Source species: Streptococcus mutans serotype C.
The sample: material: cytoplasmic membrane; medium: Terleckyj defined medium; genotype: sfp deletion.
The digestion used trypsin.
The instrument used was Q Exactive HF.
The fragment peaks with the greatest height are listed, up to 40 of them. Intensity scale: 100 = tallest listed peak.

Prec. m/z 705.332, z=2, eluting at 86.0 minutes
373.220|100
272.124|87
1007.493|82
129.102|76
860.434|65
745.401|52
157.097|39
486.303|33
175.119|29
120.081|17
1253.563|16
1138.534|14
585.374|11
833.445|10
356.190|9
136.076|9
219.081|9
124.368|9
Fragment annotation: 120.081 F immonium, 129.102 a2+, 157.097 b2+, 175.119 y1+, 272.124 b3+, 356.190 y3-NH3+, 373.220 y3+, 486.303 y4+, 585.374 y5+, 745.401 y6+, 860.434 y7+, 1007.493 y8+, 1138.534 y9+, 1253.563 y10+
Interpretation: GVDMFDC(+57.02)VLPTR
Certainty: 99%
Runners-up: none in contention
Mods: carbamidomethylation on C7 | Share of listed intensity explained: 95% | Bonds covered: 9 of 11 | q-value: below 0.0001 | Taxon: Streptococcus mutans | Order not fixed by the main ion series: G1-V2, P10-T11